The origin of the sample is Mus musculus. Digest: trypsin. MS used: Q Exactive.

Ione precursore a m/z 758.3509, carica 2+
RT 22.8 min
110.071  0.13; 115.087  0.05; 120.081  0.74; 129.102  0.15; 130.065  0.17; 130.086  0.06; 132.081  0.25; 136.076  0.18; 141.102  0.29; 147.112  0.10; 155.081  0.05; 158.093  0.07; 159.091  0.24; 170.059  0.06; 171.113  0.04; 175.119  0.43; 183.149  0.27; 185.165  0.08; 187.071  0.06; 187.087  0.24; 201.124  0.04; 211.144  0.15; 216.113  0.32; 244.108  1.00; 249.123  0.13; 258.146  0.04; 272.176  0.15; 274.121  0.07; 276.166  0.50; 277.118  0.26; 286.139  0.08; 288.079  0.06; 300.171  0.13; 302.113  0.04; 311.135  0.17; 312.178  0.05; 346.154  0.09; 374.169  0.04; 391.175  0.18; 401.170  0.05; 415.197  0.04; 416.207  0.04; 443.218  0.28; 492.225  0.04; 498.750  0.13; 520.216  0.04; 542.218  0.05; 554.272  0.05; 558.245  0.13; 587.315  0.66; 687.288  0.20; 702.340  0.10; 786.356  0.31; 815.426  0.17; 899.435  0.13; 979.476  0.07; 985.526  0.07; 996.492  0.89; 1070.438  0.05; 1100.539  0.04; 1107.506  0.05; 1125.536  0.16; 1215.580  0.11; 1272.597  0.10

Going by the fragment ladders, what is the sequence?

The precursor appears at m/z 758.3509 with charge 2+; its neutral mass is 1514.687 Da.

The y ladder begins at 19.018 (water plus a proton) and is read from the C-terminus:
y1 175.119: +156.101 = R
y2 312.178: +137.059 = H
y3 443.218: +131.040 = M
y4 558.245: +115.027 = D
y5 687.288: +129.043 = E
y6 786.356: +99.068 = V
y7 899.435: +113.079 = L/I
y8 996.492: +97.057 = P
y9 1125.536: +129.044 = E
y10 1272.597: +147.061 = F
Gap between the last y ion and the whole peptide (MH+): 243.10 = a gap, perhaps D + Q, or E + N, or G + W

The b ladder begins at 1.007 (a proton) and is read from the N-terminus:
b2 244.108: +243.101 = a gap, perhaps D + Q, or E + N, or G + W
b3 391.175: +147.067 = F
b4 520.216: +129.041 = E

So far the sequence reads [243.101 Da]FEPLVEDMHR, with masses in place of the unread parts. L = Leu or Ile.

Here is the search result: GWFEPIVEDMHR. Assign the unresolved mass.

- GW: calculated 243.101, observed 243.101
The whole peptide comes to 1514.698 Da, against 1514.687 measured.

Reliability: 90%
Annotation: b2 at 244.108, y8 at 996.492, imm F at 120.081, y1 at 175.119, a2 at 216.113, y6 at 786.356, y3 at 443.218, int. PI-28 at 183.149, int. FE at 277.118, imm W at 159.091, y5 at 687.288, b3 at 391.175, y9 at 1125.536, int. PI at 211.144, y8^2 at 498.750, imm H at 110.071, y4 at 558.245, y7 at 899.435, int. FE-28 at 249.123, y10 at 1272.597, y1-17 at 158.093, y2 at 312.178, b4 at 520.216, int. FEP at 374.169, a4 at 492.225